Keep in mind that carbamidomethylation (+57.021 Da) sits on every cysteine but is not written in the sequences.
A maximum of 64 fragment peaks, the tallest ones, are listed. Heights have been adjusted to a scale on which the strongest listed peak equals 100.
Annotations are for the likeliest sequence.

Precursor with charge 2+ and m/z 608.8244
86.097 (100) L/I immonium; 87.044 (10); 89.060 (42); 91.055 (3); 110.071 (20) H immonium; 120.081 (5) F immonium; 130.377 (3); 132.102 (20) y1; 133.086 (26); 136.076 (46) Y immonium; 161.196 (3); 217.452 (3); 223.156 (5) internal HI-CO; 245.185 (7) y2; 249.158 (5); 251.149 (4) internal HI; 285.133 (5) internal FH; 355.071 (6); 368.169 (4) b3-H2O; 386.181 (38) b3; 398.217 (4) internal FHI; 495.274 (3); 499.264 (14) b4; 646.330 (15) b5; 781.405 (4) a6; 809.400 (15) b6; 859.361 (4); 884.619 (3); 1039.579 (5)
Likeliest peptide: TFHIFYYLI (confidence 50%); else TFHIFYYLL (confidence 50%)
Neutral mass: 1215.634 Da

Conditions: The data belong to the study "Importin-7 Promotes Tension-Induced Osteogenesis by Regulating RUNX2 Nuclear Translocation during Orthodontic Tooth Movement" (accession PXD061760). Organism(s): Rattus norvegicus. Sample details: material: bone marrow mesenchymal stem cells (lysate); pull-down: anti-IPO7 antibody; extract: immunoprecipitate. Protein digestion was performed with trypsin. For these measurements the instrument was Q Exactive. Note that fragments of known charge are reported as if singly charged.